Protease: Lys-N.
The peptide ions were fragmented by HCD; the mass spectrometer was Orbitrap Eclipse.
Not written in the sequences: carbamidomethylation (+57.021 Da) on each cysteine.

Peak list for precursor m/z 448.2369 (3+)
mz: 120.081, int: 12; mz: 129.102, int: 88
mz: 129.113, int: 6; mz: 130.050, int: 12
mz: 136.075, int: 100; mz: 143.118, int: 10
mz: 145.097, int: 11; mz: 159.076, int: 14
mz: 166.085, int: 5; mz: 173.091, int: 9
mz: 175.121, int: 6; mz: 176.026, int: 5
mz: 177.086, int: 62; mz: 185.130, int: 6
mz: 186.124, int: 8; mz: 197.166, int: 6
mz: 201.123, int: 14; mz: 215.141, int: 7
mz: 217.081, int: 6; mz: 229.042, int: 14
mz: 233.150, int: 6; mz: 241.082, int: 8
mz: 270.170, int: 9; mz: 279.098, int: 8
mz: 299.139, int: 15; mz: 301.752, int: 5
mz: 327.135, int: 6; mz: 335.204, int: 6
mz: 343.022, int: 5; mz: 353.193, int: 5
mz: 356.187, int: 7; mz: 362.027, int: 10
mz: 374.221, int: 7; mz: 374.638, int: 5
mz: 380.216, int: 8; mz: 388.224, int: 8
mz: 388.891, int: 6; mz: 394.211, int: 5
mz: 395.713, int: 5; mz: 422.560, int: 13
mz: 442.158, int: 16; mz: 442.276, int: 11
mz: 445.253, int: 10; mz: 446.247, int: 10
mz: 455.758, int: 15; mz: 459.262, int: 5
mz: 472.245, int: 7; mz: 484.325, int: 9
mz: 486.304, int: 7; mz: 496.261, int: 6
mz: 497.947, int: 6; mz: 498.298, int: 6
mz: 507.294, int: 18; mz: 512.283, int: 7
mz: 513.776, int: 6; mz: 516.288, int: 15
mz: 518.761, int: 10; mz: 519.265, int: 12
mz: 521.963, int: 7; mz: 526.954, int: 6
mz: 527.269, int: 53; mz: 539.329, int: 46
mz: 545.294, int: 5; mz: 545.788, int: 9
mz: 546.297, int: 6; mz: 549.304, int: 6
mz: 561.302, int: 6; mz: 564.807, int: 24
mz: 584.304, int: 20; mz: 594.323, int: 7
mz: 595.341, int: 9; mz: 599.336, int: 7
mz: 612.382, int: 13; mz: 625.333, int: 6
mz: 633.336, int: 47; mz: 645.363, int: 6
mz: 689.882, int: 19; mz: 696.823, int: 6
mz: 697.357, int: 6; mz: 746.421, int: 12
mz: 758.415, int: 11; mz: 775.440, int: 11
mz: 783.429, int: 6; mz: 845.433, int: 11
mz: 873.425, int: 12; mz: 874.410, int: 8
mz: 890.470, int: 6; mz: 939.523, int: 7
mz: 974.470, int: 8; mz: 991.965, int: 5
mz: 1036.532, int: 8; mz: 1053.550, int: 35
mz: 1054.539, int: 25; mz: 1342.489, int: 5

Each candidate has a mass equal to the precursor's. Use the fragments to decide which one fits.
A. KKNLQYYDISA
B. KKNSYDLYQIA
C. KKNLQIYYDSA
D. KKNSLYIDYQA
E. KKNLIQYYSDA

(A)

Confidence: confident, 99%
Explained peaks:
- b2++, 129.102
- imm Y, 136.075
- y2-H2O+, 159.076
- y2+, 177.086
- b3++, 186.124
- b6++, 388.224
- internal YYD, 442.158
- b4+, 484.325
- b8-NH3++, 518.761
- b8-NH3++ M+1, 519.265
- b8++, 527.269
- b5+, 612.382
- b6-NH3+, 758.415
- b6+, 775.440
- b8+, 1053.550